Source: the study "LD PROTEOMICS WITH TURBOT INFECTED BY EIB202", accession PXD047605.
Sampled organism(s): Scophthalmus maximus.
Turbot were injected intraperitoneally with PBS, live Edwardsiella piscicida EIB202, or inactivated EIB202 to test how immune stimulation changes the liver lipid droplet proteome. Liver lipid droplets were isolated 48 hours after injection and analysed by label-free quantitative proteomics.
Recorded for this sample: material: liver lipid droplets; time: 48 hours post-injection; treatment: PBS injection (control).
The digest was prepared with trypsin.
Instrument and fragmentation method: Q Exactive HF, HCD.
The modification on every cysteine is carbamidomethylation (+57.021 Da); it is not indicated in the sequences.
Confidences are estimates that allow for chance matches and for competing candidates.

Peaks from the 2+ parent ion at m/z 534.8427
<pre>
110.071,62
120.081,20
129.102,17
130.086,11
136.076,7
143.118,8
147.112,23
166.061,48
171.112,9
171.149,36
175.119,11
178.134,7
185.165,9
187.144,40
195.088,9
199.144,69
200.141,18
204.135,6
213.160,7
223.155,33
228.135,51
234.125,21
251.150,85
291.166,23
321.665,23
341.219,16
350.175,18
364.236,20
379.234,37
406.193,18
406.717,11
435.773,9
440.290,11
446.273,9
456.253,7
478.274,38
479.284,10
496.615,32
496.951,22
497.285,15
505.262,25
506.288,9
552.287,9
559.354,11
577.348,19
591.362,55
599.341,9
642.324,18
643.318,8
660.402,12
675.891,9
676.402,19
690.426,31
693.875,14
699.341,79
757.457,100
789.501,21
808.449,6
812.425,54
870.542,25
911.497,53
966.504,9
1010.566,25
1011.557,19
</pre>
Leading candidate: VVLPTLASIR
ID confidence: uncertain
Other candidates: VVLPTLASLR (uncertain)
I/L variants: identical fragment masses.
Neutral mass: 1067.671 Da
Marked peaks under the best match: 757.457 y7 | 199.144 b2 | 379.234 y7^2+ | 171.149 a2 | 870.542 y8 | 660.402 y6 | 175.119 y1 | 559.354 y5 | 435.773 y8^2+ | 446.273 y4